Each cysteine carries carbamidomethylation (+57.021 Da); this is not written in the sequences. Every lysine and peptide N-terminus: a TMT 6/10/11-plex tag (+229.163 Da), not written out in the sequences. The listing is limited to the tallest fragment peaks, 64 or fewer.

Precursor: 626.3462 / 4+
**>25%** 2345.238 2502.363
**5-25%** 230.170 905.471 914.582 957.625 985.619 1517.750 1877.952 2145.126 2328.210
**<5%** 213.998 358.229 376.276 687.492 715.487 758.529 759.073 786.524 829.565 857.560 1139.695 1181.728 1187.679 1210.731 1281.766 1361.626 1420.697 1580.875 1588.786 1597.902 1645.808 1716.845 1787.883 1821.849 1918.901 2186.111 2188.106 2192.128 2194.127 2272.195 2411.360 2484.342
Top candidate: QKAAGAPGAACRPGCSQK (very high)
Mods: only the fixed ones
Monoisotopic mass: 2501.3564 Da
Precursor mass error: -0.3 ppm
Intensity explained: 66%
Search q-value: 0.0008
Species: Homo sapiens
Precursor neutral mass: 2501.356 Da
Order not fixed by the main ion series: C11-R12, P13-Q17
Marked peaks:
  376.276 y1
  905.471 y6
  1420.697 y11
  1517.750 y12
  1588.786 y13
  1645.808 y14
  1716.845 y15
  1787.883 y16
  2145.126 y17
  358.229 b1
  715.487 b2
  786.524 b3
  857.560 b4
  914.582 b5
  985.619 b6
  1139.695 b8
  1210.731 b9
  1281.766 b10
  1597.902 b12
  1580.875 b12-17
  687.492 a2
  758.529 a3
  829.565 a4
  957.625 a6
  2502.363 prec
  230.170 intact tag

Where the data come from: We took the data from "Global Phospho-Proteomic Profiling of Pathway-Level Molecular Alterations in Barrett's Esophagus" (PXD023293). The sample comes from Homo sapiens. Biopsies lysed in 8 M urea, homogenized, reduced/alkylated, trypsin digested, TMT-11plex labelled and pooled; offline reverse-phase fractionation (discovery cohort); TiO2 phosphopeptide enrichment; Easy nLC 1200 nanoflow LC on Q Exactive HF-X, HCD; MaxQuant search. Sample details: material: esophageal biopsy; multiplexed: Barrett's esophagus, paired adjacent normal and non-Barrett's control biopsies. Digest: trypsin. MS/MS acquired on Q Exactive HF-X. Charge deconvolution was applied to those fragments whose charge was readable.